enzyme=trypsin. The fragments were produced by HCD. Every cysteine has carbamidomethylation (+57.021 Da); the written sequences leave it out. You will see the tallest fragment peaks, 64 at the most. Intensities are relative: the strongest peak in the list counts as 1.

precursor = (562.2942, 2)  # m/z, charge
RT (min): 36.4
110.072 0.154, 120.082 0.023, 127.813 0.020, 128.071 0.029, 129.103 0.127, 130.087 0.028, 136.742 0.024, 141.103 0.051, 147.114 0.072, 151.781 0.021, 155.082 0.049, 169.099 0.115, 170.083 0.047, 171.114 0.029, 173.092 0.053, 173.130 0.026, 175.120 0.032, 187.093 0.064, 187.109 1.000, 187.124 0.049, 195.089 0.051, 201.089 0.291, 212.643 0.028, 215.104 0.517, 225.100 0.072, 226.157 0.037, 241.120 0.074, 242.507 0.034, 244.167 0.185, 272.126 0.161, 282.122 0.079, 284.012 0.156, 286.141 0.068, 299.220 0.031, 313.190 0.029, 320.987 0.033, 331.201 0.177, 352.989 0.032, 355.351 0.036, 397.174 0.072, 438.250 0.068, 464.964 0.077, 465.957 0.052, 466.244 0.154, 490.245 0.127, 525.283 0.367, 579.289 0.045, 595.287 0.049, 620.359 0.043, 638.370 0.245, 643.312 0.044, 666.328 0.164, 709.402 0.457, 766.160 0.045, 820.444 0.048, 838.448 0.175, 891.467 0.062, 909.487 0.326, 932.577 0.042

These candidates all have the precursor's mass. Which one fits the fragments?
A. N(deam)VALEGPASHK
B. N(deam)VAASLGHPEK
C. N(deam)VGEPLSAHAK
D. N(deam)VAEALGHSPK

D, sequence N(deam)VAEALGHSPK. Matched b and y ion counts: 5 for A, 5 for B, 4 for C and 10 for D.

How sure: near certain
Fragment assignments:
110.072,H immonium
129.103,y1-H2O+
130.087,y1-NH3+
147.114,y1+
171.114,internal-VA
173.092,internal-AE-CO
187.109,a2+
195.089,internal-GH
201.089,internal-AE
215.104,b2+
225.100,internal-HS
226.157,y2-H2O+
244.167,y2+
272.126,internal-AEA
282.122,internal-GHS
286.141,b3+
313.190,y3-H2O+
331.201,y3+
397.174,b4-H2O+
525.283,y5+
620.359,y6-H2O+
638.370,y6+
709.402,y7+
820.444,y8-H2O+
838.448,y8+
891.467,y9-H2O+
909.487,y9+